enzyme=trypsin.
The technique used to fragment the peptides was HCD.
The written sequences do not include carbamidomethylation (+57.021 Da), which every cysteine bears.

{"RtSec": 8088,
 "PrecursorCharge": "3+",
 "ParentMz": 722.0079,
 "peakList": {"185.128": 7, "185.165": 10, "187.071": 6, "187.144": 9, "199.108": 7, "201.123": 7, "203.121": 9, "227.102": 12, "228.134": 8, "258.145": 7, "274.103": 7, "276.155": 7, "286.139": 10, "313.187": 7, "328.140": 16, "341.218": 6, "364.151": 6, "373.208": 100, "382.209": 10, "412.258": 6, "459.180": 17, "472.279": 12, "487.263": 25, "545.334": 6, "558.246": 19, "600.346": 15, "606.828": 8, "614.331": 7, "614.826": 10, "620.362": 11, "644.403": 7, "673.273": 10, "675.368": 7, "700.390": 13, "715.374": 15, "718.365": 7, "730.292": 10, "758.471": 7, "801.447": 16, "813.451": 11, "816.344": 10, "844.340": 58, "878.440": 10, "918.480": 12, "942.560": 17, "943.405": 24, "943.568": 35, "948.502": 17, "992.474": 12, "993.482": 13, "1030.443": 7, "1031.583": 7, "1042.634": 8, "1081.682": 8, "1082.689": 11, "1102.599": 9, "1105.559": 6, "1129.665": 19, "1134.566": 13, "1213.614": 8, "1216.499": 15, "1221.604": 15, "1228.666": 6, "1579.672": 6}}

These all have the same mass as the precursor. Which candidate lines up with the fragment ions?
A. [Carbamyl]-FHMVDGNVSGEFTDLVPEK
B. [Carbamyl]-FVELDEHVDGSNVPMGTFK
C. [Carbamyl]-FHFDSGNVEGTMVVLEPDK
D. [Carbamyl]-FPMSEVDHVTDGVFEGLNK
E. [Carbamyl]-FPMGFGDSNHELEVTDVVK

Selected: A, [Carbamyl]-FHMVDGNVSGEFTDLVPEK.

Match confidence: 99%
What each peak is: 187.071 (GE internal), 199.108 (PE-CO internal), 227.102 (PE internal), 258.145 (y2-H2O), 274.103 (SGE internal), 276.155 (y2), 328.140 (b2), 364.151 (FTD internal), 373.208 (y3), 459.180 (b3), 472.279 (y4), 558.246 (b4), 673.273 (b5), 700.390 (y6), 730.292 (b6), 801.447 (y7), 816.344 (a7), 844.340 (b7), 943.405 (b8), 948.502 (y8), 1030.443 (b9), 1134.566 (y10), 1216.499 (b11), 1221.604 (y11), 1579.672 (b14)